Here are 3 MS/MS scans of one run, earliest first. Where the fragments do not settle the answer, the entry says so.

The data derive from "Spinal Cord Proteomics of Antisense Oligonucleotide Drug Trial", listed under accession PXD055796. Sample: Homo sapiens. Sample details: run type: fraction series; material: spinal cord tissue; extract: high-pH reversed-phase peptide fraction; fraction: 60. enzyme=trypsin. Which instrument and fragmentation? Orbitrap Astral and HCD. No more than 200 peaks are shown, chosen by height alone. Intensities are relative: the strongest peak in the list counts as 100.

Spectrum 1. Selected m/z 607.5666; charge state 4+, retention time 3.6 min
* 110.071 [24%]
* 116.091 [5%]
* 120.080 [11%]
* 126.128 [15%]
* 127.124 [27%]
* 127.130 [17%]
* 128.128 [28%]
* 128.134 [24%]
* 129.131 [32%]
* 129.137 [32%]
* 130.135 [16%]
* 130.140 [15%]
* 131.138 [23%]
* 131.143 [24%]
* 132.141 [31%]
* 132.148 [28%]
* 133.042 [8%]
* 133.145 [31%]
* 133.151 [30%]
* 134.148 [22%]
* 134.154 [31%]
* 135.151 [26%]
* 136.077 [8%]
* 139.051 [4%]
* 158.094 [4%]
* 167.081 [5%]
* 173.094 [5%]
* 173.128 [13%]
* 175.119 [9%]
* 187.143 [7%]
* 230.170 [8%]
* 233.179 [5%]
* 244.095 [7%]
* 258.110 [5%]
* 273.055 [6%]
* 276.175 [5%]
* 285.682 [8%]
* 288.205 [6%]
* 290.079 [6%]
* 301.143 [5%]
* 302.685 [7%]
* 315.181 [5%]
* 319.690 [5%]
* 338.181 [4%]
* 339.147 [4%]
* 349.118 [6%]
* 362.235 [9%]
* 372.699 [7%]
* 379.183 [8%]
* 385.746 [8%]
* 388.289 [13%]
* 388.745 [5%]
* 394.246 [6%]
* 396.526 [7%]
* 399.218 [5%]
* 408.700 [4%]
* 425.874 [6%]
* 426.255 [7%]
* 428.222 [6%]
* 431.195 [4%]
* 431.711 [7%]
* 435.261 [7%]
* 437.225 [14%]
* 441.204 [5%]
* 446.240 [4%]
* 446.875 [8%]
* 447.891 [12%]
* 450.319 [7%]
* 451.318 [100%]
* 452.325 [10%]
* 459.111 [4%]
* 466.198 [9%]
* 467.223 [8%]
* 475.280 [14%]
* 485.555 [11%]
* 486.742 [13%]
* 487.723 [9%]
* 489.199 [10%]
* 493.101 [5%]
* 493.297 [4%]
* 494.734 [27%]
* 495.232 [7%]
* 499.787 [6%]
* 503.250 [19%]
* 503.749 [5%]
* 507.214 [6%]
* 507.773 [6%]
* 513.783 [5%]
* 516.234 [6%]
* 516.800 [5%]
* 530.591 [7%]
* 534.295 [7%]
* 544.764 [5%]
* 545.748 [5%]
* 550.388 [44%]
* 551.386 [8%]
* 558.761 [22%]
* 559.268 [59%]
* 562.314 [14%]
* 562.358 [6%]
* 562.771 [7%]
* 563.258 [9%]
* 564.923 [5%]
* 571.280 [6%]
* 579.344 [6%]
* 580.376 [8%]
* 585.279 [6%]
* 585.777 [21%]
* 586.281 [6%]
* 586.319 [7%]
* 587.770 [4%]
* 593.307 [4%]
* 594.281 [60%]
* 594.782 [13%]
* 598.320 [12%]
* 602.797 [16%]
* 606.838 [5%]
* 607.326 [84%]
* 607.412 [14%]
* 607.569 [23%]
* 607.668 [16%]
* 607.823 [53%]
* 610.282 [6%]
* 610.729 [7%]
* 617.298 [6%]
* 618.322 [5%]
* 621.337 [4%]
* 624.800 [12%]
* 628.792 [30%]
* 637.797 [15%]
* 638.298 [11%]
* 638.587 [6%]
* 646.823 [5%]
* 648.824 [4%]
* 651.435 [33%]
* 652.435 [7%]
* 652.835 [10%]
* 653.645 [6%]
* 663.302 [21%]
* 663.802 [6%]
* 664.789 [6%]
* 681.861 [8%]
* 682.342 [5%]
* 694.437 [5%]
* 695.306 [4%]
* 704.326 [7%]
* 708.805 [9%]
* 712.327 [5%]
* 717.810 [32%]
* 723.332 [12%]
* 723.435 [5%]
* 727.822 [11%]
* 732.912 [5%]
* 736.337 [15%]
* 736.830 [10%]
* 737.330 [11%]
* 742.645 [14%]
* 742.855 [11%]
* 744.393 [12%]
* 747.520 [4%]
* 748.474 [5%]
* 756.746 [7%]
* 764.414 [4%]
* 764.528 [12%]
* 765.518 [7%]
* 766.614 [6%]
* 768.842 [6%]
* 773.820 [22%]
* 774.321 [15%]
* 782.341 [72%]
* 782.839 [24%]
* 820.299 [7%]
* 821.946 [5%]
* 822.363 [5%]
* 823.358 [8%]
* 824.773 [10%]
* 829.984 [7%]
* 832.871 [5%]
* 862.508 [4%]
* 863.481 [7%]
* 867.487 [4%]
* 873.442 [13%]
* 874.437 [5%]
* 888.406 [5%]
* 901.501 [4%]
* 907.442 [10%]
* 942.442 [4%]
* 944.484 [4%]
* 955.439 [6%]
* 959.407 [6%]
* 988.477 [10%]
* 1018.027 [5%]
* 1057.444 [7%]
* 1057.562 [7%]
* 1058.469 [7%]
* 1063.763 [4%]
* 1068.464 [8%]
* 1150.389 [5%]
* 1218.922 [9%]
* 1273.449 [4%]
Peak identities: y1 at 451.318, y2 at 550.388, y3 at 651.435, y4 at 764.528, b2 at 493.297, b4 at 744.393, b4²⁺ at 372.699, b5 at 873.442, b5²⁺ at 437.225, b6 at 988.477, b6²⁺ at 494.734, b7²⁺ at 558.761, b8²⁺ at 594.281, b9²⁺ at 637.797, b10²⁺ at 717.810, b11²⁺ at 782.341, b13²⁺ at 888.406, b2-H2O at 475.280, b5-H2O²⁺ at 428.222, b8-H2O²⁺ at 585.279, b8-NH3²⁺ at 585.777, b9-H2O²⁺ at 628.792, b10-H2O²⁺ at 708.805, b11-NH3²⁺ at 773.820, b12-NH3²⁺ at 823.358, internal-C[Carbamidomethyl]E at 290.079, H immonium at 110.071, C(cam) immonium at 133.042, reporter at 126.128, reporter at 127.124, reporter at 127.130, reporter at 128.128, reporter at 128.134, reporter at 129.131, reporter at 129.137, reporter at 130.135, reporter at 130.140, reporter at 131.138, reporter at 131.143, reporter at 132.141, reporter at 132.148, reporter at 133.145, reporter at 133.151, reporter at 134.148, reporter at 134.154, reporter at 135.151, y1 isotope at 452.325, b6²⁺ isotope at 495.232, y2 isotope at 551.386, b7²⁺ isotope at 559.268, b8-NH3²⁺ isotope at 586.281, b8²⁺ isotope at 594.782, b9²⁺ isotope at 638.298, y3 isotope at 652.435, b11-NH3²⁺ isotope at 774.321, b11²⁺ isotope at 782.839
Candidates:
- [TMTpro]-STHNEDQASC[Carbamidomethyl]EVLTVK[TMTpro] picked at isotope +1: 99%
PTMs: a TMTpro tag on the N-terminus, carbamidomethylation on C10 and a TMTpro tag on K16
Intensity explained: 52%
Species: Homo sapiens
Observed mass: 2426.237 Da (M+1 peak)

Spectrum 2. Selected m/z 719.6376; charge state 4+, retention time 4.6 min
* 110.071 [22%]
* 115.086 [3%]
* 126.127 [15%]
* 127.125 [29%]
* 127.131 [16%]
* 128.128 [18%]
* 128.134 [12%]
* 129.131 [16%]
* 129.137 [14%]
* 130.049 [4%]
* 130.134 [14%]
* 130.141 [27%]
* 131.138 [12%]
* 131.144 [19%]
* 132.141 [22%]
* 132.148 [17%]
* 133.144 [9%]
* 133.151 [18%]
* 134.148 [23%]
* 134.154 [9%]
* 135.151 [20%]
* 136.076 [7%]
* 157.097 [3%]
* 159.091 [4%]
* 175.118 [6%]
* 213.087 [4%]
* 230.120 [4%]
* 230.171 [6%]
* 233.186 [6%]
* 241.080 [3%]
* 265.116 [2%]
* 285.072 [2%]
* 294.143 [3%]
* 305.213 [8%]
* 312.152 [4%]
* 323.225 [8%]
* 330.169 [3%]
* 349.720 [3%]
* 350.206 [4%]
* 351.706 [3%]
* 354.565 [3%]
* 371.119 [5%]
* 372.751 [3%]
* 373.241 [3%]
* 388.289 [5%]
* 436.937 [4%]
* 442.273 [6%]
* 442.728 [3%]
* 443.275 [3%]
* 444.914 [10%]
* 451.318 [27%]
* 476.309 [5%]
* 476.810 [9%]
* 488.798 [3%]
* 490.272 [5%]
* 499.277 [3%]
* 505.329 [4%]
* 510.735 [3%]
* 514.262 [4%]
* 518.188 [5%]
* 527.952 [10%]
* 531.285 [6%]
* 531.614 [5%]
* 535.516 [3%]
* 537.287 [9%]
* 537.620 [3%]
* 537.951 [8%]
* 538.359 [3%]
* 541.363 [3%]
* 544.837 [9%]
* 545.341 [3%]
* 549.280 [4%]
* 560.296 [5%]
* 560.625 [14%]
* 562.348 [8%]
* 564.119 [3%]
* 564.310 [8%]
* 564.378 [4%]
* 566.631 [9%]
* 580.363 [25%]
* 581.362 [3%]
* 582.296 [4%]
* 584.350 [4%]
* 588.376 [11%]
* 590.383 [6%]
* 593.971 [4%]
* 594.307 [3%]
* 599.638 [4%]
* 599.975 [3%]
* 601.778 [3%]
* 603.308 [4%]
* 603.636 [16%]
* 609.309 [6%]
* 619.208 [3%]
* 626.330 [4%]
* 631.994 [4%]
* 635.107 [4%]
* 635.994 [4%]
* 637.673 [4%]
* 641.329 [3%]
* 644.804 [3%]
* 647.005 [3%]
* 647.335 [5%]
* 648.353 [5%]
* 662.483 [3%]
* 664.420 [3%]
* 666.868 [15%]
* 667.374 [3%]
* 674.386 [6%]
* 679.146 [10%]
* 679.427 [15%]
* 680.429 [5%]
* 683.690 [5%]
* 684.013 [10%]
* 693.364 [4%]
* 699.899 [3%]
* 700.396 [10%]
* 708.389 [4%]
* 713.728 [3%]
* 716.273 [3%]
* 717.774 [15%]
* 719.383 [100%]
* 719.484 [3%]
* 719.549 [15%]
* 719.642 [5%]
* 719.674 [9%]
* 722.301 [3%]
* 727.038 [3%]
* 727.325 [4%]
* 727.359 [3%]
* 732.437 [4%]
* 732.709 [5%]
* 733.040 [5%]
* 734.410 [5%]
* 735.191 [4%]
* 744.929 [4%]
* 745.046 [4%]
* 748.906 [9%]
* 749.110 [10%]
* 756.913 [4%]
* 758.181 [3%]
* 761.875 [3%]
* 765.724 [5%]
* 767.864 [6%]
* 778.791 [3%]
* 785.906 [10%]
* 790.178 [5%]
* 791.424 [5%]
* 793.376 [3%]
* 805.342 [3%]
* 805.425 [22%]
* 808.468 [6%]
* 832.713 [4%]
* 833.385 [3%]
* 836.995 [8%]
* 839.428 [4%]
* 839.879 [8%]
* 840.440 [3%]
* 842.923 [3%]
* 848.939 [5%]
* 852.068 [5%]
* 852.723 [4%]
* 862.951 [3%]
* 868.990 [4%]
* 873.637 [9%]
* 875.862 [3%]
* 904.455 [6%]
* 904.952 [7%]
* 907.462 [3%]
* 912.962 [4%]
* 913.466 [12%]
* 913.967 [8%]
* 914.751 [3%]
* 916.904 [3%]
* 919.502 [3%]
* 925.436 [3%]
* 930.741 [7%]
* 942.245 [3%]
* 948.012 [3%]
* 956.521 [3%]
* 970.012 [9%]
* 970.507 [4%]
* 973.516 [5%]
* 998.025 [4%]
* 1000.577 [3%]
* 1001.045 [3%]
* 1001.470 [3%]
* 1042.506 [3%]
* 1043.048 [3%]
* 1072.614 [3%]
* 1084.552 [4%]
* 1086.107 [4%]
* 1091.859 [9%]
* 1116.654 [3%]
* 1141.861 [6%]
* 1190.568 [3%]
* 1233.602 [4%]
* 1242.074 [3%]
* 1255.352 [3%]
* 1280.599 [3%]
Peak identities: y1 at 451.318, y2 at 580.363, y3 at 679.427, y4 at 808.468, b3²⁺ at 476.309, b4²⁺ at 544.837, b6²⁺ at 666.868, b6³⁺ at 444.914, b7³⁺ at 499.277, b8²⁺ at 805.425, b8³⁺ at 537.287, b9²⁺ at 848.939, b10²⁺ at 913.466, b10³⁺ at 609.309, b11²⁺ at 970.012, b11³⁺ at 647.005, b13³⁺ at 732.709, b14³⁺ at 765.724, y2-H2O at 562.348, y5-NH3 at 919.502, b10-H2O²⁺ at 904.455, p⁴⁺ at 719.383, H immonium at 110.071, Y immonium at 136.076, intact tag at 305.213, reporter at 126.127, reporter at 127.125, reporter at 127.131, reporter at 128.128, reporter at 128.134, reporter at 129.131, reporter at 129.137, reporter at 130.134, reporter at 130.141, reporter at 131.138, reporter at 131.144, reporter at 132.141, reporter at 132.148, reporter at 133.144, reporter at 133.151, reporter at 134.148, reporter at 134.154, reporter at 135.151, b3²⁺ isotope at 476.810, b8³⁺ isotope at 537.620, b4²⁺ isotope at 545.341, y2 isotope at 581.362, b11³⁺ isotope at 647.335, b6²⁺ isotope at 667.374, y3 isotope at 680.429, b13³⁺ isotope at 733.040, b10-H2O²⁺ isotope at 904.952, b10²⁺ isotope at 913.967, b11²⁺ isotope at 970.507
Candidates:
- [TMTpro]-VK[TMTpro]DHEDYNSELQEVEK[TMTpro] picked at isotope +1: 99%
PTMs: a TMTpro tag on the N-terminus, a TMTpro tag on K2 and a TMTpro tag on K16
Intensity explained: 51%
Species: Homo sapiens
Observed mass: 2874.521 Da (M+1 peak)

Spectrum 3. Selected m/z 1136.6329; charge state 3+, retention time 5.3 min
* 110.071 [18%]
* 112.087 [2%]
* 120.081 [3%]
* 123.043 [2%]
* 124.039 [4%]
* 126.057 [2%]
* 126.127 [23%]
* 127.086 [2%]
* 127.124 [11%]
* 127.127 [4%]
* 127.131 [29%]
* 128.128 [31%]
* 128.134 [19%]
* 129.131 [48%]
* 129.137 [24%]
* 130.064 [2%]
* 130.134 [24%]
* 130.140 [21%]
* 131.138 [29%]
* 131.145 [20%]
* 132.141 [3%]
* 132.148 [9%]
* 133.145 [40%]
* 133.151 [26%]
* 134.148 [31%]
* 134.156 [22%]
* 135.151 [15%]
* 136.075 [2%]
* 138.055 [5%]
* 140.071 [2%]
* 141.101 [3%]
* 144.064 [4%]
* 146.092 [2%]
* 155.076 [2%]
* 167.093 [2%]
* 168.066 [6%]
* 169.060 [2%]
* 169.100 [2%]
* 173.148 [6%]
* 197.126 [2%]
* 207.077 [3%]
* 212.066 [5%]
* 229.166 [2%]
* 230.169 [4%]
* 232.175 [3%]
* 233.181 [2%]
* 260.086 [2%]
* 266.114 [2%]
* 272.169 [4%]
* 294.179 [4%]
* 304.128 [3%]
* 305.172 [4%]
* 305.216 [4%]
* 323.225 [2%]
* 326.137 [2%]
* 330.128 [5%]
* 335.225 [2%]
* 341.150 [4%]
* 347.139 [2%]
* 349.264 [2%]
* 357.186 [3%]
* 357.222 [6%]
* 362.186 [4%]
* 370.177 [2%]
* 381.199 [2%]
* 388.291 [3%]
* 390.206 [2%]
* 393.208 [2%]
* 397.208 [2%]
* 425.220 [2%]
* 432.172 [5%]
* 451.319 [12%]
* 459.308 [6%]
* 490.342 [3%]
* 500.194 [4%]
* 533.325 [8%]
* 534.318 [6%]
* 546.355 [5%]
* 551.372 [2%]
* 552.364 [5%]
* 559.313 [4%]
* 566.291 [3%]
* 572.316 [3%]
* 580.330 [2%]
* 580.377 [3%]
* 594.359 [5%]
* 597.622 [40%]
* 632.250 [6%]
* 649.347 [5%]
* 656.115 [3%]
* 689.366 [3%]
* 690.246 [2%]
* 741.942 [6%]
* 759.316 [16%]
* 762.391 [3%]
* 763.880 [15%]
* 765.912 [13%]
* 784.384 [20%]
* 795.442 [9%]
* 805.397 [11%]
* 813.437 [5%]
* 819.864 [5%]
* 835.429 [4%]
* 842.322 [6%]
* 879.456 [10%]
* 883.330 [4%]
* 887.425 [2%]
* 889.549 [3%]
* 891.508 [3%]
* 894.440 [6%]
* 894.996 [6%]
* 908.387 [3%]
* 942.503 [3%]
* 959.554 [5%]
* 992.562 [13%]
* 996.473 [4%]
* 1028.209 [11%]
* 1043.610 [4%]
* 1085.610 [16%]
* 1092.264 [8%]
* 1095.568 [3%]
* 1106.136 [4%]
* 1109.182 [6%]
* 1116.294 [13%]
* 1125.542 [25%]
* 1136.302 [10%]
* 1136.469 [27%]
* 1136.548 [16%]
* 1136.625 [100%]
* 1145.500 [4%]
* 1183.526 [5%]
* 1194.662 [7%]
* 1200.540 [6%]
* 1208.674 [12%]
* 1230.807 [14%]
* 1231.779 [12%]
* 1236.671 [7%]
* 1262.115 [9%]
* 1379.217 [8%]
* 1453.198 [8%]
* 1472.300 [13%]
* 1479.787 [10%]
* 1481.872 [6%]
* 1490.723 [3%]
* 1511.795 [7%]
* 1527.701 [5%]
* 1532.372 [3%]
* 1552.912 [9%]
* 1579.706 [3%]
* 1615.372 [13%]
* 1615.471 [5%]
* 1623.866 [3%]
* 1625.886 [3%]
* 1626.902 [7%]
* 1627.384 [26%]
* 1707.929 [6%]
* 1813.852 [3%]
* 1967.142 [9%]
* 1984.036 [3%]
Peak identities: y1 at 451.319, y2 at 552.364, y6 at 992.562, y8 at 1481.872, y9 at 1552.912, y13 at 1967.142, b13 at 1984.036, b14²⁺ at 1208.674, b17²⁺ at 1379.217, b5-NH3 at 1194.662, b8-NH3 at 1511.795, b9-H2O at 1623.866, p³⁺ at 1136.625, intact tag at 305.216, reporter at 126.127, reporter at 127.124, reporter at 127.127, reporter at 127.131, reporter at 128.128, reporter at 128.134, reporter at 129.131, reporter at 129.137, reporter at 130.134, reporter at 130.140, reporter at 131.138, reporter at 131.145, reporter at 132.141, reporter at 132.148, reporter at 133.145, reporter at 133.151, reporter at 134.148, reporter at 134.156, reporter at 135.151
Candidates:
- [TMTpro]-ESK[TMTpro]EEETSIDVAGK[TMTpro]PN[Deamidated]EVTK[TMTpro]: 60%
- something unlisted: 40%
Observed mass: 3406.877 Da